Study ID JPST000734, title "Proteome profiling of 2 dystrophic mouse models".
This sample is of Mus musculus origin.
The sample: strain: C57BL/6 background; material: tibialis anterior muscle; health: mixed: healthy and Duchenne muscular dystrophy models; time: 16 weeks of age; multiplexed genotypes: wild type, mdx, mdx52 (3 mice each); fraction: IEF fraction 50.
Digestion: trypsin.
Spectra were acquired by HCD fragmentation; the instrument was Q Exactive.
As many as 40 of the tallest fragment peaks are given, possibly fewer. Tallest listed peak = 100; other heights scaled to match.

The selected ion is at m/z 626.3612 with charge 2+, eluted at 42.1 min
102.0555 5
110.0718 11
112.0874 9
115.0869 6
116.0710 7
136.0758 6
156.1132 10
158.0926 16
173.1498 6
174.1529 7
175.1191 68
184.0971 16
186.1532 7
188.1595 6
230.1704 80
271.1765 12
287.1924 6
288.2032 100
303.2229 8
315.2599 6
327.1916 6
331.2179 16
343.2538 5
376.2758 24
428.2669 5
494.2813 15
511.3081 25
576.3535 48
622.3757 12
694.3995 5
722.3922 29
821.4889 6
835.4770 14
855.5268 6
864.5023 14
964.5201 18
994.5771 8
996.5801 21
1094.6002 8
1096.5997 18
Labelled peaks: y1+ (175.1191), y2+ (288.2032), b1+ (331.2179), b2+ (494.2813), b3+ (722.3922), b4+ (835.4770), b5+ (964.5201), y1-NH3+ (158.0926), y2-NH3+ (271.1765), a1+ (303.2229), a3+ (694.3995), immonium E (102.0555), immonium R-NH3 (112.0874), immonium Y (136.0758), intact tag (230.1704)
Proposed peptides:
1) (tmt)-TYK(succ)LEIR (confidence 0.90)
Bond coverage: 6 of 6; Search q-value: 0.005; Species: Mus musculus; Neutral mass: 1250.708 Da; Order not fixed by the main ion series: none